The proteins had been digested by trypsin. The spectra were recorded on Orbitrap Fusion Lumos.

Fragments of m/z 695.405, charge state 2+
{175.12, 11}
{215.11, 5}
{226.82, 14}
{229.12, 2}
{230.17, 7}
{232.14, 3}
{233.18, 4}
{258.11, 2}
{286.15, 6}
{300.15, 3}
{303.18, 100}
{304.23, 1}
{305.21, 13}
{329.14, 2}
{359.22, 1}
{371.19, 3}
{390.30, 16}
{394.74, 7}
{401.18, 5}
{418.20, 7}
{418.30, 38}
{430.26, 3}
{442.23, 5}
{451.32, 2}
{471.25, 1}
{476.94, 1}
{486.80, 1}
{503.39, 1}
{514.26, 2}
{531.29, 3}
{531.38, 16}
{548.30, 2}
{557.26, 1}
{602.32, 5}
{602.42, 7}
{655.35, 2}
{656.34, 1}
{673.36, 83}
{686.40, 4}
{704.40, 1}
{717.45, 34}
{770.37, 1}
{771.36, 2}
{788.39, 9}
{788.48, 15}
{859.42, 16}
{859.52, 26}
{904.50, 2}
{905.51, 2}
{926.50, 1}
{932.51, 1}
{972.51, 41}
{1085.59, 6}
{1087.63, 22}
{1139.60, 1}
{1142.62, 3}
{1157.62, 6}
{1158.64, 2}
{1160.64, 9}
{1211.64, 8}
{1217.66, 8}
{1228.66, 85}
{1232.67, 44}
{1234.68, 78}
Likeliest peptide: [TMTpro]-IIADAAIDAGR
ID confidence: firm
Other candidates: -
Calculated monoisotopic mass: 1388.7948 Da | Matched intensity: 62% | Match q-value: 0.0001 | Observed mass: 1388.795 Da
Annotated peaks: y1 175.12 | y2-17 215.11 | internal ID 229.12 | y2 232.14 | internal ADA 258.11 | y3-17 286.15 | internal IAD 300.15 | y3 303.18 | whole tag 305.21 | internal ADAA 329.14 | internal IADA 371.19 | a1 390.30 | y4-17 401.18 | y4 418.20 | b1 418.30 | a2 503.39 | y5-17 514.26 | y5 531.29 | b2 531.38 | y6 602.32 | b3 602.42 | y7-18 655.35 | y7-17 656.34 | y7 673.36 | prec-18(2+) 686.40 | b4 717.45 | y8-18 770.37 | y8-17 771.36 | y8 788.39 | b5 788.48 | y9 859.42 | b6 859.52 | y10 972.51 | b8 1087.63